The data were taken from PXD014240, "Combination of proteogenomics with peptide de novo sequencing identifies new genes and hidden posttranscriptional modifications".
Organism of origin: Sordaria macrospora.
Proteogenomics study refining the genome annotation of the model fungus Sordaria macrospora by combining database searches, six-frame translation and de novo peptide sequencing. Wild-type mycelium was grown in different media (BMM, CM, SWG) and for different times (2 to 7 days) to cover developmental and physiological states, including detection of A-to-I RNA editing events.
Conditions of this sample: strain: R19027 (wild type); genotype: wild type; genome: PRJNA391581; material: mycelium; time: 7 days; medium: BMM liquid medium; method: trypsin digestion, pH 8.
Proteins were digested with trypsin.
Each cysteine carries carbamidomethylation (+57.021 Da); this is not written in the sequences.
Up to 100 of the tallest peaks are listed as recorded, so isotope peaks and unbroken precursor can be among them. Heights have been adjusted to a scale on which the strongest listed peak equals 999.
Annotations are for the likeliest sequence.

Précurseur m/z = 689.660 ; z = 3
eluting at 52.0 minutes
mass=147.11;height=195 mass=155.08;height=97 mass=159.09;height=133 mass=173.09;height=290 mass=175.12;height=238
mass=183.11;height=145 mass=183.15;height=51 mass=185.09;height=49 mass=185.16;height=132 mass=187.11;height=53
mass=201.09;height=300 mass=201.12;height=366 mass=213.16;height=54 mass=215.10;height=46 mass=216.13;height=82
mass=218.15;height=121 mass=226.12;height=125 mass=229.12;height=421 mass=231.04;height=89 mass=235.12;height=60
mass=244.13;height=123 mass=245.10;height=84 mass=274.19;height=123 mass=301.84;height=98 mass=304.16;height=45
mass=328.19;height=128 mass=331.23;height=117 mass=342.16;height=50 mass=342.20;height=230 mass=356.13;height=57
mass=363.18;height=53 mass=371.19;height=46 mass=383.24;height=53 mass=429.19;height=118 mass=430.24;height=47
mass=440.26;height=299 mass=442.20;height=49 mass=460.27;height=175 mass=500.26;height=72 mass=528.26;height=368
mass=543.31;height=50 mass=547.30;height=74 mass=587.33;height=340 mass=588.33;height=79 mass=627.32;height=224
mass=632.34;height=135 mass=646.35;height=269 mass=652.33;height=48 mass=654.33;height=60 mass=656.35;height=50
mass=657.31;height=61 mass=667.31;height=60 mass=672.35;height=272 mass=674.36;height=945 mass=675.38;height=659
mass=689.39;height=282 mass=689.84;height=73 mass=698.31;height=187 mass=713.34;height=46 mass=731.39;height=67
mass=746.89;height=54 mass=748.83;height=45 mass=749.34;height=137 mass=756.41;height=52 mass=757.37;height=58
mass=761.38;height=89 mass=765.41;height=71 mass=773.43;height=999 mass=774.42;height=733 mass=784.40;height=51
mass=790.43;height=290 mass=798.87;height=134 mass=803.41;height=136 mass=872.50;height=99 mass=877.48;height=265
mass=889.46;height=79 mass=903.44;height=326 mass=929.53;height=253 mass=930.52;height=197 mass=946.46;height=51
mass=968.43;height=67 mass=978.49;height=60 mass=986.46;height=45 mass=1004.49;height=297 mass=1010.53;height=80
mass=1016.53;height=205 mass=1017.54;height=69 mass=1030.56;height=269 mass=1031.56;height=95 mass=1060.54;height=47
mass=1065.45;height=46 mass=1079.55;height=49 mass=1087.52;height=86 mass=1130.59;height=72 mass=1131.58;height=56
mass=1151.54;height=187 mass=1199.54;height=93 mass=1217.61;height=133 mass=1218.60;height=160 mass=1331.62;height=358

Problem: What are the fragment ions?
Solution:
| m/z | ion |
|---|---|
| 159.09 | immonium W |
| 175.12 | y1 |
| 216.13 | b2 |
| 274.19 | y2 |
| 430.24 | b4 |
| 460.27 | y3 |
| 543.31 | b5 |
| 646.35 | y4 |
| 654.33 | b6-H2O |
| 672.35 | b6 |
| 698.31 | y10^2 |
| 757.37 | y5-NH3 |
| 903.44 | y6 |
| 1004.49 | y7 |
| 1151.54 | y8 |
| 1331.62 | y10-CH4SO |

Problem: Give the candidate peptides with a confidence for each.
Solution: SKDVIEPM[+15.9949]M[+15.9949]TEQWWVR (confidence 99%)
Probably mixed in: AEVDKFAQGLAPHQLATTSDGSTVLAK, 4+, precursor 689.61. Ions: y1 147.11, b2 201.09, y2 218.15, y3 331.23, b7 761.38, y8 790.43, b9 946.46